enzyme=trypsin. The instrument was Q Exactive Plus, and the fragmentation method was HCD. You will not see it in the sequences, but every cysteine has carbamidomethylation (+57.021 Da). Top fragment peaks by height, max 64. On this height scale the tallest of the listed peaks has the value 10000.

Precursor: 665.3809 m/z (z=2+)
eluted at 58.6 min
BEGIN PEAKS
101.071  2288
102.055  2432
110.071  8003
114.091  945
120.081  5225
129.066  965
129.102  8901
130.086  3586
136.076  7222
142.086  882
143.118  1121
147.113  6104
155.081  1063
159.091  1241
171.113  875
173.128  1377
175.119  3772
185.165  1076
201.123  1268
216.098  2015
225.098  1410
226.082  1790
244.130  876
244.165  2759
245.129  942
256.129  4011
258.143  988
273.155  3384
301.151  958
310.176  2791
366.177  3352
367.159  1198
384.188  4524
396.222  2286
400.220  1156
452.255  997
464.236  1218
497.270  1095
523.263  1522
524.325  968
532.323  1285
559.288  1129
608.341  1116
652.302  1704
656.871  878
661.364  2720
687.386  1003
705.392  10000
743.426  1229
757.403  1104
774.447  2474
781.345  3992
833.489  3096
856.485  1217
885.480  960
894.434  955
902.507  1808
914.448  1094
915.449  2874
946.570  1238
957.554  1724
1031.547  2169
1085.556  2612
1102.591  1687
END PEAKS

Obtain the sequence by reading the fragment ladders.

Converting the precursor at m/z 665.3809 (2+) to neutral mass gives 1328.747 Da.

y ladder as read from the C-terminus, with water plus a proton (19.018) as the base:
y1 147.113: +128.095 = K
y2 310.176: +163.063 = Y
y? 608.341: +298.165 = residues not identified by this step
y? 705.392: +97.051 = P
y? 833.489: +128.097 = K
y? 946.570: +113.081 = L/I
Interval from the last y ion to the full peptide (MH+): 383.18 = residues not identified by this step

b fragments, read from the N-terminus, starting with one proton (1.007):
b1 142.086: +141.079 = L/I with the terminal +27.99
b2 256.129: +114.043 = N
b3 384.188: +128.059 = Q
b4 497.270: +113.082 = L/I

Sequence with mass gaps: (fo)-LNQLKP<298.165>YK. Any L could be I.

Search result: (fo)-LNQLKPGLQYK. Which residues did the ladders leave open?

GLQ weighs 298.164, for the gap of 298.165.
Whole peptide: calculated 1328.745 Da, measured 1328.747.

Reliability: highly likely
Labelled peaks: 705.392 y6 | 129.102 y1-H2O | 136.076 imm Y | 147.113 y1 | 384.188 b3 | 256.129 b2 | 130.086 y1-NH3 | 366.177 b3-H2O | 833.489 y7 | 310.176 y2 | 101.071 imm Q | 396.222 int. PGLQ | 946.570 y8 | 367.159 b3-NH3 | 559.288 int. PGLQY | 608.341 y5 | 497.270 b4 | 114.091 a1 | 142.086 b1 | 656.871 parent-NH3^2